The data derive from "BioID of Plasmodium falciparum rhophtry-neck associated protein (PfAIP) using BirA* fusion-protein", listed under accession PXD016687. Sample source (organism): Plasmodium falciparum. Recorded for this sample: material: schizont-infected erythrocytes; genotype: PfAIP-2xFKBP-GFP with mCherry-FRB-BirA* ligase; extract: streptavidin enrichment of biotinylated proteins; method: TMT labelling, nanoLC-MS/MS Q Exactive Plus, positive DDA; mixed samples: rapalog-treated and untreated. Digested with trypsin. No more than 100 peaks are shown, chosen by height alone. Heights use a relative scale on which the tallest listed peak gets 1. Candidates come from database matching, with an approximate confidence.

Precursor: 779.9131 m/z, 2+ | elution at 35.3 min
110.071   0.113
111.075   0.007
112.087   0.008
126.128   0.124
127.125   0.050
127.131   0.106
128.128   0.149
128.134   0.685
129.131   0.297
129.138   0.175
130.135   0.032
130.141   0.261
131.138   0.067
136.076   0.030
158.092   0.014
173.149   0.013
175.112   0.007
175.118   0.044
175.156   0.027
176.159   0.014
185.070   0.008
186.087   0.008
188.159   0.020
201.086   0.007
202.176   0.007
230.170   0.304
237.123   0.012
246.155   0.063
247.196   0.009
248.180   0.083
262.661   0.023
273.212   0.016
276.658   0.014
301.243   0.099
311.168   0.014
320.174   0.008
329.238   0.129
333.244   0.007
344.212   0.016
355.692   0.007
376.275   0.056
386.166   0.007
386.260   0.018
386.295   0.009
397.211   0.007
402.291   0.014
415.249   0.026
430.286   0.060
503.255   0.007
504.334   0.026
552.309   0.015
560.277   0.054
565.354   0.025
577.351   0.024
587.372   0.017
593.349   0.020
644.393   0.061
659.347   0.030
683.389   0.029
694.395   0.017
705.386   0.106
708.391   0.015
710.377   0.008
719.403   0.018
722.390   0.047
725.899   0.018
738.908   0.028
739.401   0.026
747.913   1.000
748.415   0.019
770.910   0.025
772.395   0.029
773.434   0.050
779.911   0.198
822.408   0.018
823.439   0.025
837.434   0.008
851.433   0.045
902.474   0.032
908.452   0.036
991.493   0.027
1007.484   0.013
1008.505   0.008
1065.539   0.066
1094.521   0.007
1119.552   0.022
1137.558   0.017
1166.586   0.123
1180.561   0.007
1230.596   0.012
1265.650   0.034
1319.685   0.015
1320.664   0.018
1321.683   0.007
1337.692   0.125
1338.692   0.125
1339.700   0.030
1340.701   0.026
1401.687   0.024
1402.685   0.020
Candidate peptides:
1. [TMT6plex]-VTYEEGM[Oxidation]QK[TMT6plex]	99%
PTMs: a TMT 6/10/11-plex tag on the N-terminus, oxidation on M7 and a TMT 6/10/11-plex tag on K9
Cleavages seen: 8 of 8
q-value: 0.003
Measured neutral mass: 1557.812 Da
Stretches of unproven order: none
Peak identities: 126.128 is reporter ion | 127.125 is reporter ion | 127.131 is reporter ion | 128.128 is reporter ion | 128.134 is reporter ion | 129.131 is reporter ion | 129.138 is reporter ion | 130.135 is reporter ion | 130.141 is reporter ion | 131.138 is reporter ion | 136.076 is Y immonium | 230.170 is whole tag | 301.243 is a1 | 329.238 is b1 | 376.275 is y1 | 402.291 is a2 | 430.286 is b2 | 504.334 is y2 | 565.354 is a3 | 587.372 is y3-CH4SO | 593.349 is b3 | 644.393 is y4-CH4SO | 694.395 is a4 | 708.391 is y4 | 722.390 is b4 | 747.913 is precursor-CH4SO++ | 748.415 is precursor-CH4SO++ 13C | 770.910 is precursor-H2O++ | 773.434 is y5-CH4SO | 779.911 is precursor++ | 823.439 is a5 | 837.434 is y5 | 851.433 is b5 | 902.474 is y6-CH4SO | 908.452 is b6 | 991.493 is b7-CH4SO | 1065.539 is y7-CH4SO | 1119.552 is b8-CH4SO | 1166.586 is y8-CH4SO | 1230.596 is y8